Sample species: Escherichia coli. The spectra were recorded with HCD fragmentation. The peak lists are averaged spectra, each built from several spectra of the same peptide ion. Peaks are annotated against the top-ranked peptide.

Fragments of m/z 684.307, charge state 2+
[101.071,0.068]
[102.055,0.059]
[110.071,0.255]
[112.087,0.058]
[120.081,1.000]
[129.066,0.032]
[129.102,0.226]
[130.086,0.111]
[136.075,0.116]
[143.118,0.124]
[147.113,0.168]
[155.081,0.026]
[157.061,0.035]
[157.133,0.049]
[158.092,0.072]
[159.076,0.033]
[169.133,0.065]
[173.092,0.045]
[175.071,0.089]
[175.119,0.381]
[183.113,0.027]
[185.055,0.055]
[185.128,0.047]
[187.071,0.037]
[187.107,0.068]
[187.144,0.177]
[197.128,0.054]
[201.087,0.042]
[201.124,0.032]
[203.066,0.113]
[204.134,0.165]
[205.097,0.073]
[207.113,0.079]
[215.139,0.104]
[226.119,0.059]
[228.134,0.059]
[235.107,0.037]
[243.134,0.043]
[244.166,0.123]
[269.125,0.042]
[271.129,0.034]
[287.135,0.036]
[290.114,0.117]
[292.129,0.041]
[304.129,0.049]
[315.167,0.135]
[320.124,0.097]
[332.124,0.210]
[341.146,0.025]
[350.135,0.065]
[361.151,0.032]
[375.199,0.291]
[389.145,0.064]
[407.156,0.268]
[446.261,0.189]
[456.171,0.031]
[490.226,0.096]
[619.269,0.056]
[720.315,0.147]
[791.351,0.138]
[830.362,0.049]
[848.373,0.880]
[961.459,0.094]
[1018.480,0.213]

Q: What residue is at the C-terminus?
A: Arginine, i.e. R.

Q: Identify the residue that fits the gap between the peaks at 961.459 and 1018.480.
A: Gap of 57.021 observed, consistent with residue mass 57.021 for glycine (G).

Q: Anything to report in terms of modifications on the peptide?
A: No, there is none to report.

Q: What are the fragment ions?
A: 175.12 is y1 +R, 375.20 is y3 +AE, 490.23 is y4 +D, 619.27 is y5 +E, 720.32 is y6 +T, 791.35 is y7 +A, 848.37 is y8 +G, 961.46 is y9 +I, 1018.48 is y10 +G, 203.07 is b2 +DS, 350.14 is b3 +F, 407.16 is b4 +G, 158.09 is y1-NH3, 287.14 is y2-NH3, 830.36 is y8-H2O, 185.06 is b2-H2O, 332.12 is b3-H2O, 389.15 is b4-H2O, 175.07 is a2, 101.07 is int(GA-CO), 129.07 is int(GA), 155.08 is int(AT-H2O), 159.08 is int(DA-CO), 173.09 is int(AT), 187.07 is int(DA), 201.09 is int(AE), 205.10 is int(FG), 207.11 is int(SF-CO), 228.13 is int(GIG), 235.11 is int(SF), 292.13 is int(SFG), 102.06 is imm(E), 112.09 is imm(R-NH3), 120.08 is imm(F)

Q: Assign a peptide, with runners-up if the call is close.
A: DSFGIGATEDAER
Estimated probability: 0.99